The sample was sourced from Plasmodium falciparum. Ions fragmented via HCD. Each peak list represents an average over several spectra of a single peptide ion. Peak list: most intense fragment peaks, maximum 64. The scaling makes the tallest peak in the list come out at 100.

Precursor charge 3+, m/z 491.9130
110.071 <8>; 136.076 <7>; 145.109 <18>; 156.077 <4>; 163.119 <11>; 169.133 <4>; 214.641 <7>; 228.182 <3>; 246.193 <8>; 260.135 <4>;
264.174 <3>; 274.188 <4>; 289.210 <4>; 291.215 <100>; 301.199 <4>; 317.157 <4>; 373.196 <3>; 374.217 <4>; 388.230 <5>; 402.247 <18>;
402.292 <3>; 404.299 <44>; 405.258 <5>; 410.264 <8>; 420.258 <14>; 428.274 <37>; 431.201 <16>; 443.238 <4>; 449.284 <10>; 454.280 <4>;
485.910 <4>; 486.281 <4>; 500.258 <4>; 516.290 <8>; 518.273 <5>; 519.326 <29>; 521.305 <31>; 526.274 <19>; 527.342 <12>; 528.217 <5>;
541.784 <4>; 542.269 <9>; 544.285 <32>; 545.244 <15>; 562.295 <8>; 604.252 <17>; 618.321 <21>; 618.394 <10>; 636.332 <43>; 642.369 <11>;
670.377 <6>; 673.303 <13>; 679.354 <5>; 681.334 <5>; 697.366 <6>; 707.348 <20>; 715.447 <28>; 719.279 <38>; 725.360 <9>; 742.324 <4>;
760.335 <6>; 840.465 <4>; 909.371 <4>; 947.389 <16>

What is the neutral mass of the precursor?
Subtract 1.00728 from the m/z and multiply the result by 3: 1472.717 Da.

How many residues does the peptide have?
Length: 10 residues.

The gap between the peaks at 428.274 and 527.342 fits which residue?
A gap of 99.068 fits valine (V), residue mass 99.068.

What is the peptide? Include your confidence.
(itraq4)-C(cam)SPDDLDVHK(itraq4) 99%

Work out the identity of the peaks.
y1 +K(itraq4) 291.22, y2 +H 428.27, y2++ 214.64, y3 +V 527.34, y3++ 264.17, y4 +D 642.37, y8++ 541.78, b4 604.25, b5 +D 719.28, b7 +LD 947.39, y1-NH3 274.19, y2-H2O 410.26, precursor-H2O+++ 485.91, Imm-H 110.07, intact tag 145.11